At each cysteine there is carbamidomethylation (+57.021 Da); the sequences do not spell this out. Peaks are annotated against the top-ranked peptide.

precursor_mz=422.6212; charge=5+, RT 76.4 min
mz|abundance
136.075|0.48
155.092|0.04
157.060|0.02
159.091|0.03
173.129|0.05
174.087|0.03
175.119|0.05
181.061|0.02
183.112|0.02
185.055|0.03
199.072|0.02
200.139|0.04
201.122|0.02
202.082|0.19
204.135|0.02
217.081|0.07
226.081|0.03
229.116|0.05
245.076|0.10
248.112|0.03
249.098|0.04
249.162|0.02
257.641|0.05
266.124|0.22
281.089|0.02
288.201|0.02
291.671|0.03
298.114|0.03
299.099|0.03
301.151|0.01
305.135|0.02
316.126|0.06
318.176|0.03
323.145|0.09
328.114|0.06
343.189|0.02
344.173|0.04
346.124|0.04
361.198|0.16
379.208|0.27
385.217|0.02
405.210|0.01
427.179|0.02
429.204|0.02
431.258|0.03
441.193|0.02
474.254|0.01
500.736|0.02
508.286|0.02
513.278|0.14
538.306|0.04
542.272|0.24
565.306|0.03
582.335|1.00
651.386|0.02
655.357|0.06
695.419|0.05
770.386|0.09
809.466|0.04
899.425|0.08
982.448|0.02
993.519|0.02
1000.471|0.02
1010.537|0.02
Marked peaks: 175.12: y1, 288.20: y2, 582.34: y5, 291.67: y5^2+, 695.42: y6, 809.47: y7, 1010.54: y9, 266.12: b2, 379.21: b3, 542.27: b4, 655.36: b5, 770.39: b6, 899.43: b7, 1000.47: b8, 500.74: b8^2+, 385.22: y3-NH3, 565.31: y5-NH3, 248.11: b2-H2O, 249.10: b2-NH3, 361.20: b3-H2O, 173.13: int TV-CO, 174.09: int NS-CO, 183.11: int TV-H2O, 201.12: int TV, 202.08: int NS, 217.08: int DE-CO, 229.12: int ID, 245.08: int DE, 298.11: int NSN-H2O, 301.15: int VNS, 316.13: int NSN, 328.11: int DET-H2O, 346.12: int DET, 405.21: int QLY, 136.08: imm. Y
Peptide call: HQLYIDETVNSNIPT[-18.0106]NLR (confidence 85%)
Modified residues: dehydration on T15
Molecular formula: C92H145N27O30
Monoisotopic mass: 2108.0651 Da
Share of listed intensity explained: 80%
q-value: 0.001
Source protein: Fibrinogen beta chain (FGB, P02675)
Protein positions: 179-196
Protein's organism: Homo sapiens
Order not shown by the fragments: H1-Q2, N10-S11, P14-N16

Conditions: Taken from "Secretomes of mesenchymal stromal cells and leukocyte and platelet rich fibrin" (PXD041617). The sample under study is from Homo sapiens. Recorded for this sample: material: L-PRF conditioned medium; extract: conditioned medium, 3 kDa ultrafiltration. The protein sample was treated with trypsin for digestion. Instrument used: LTQ Orbitrap Elite. Fragmentation used: HCD.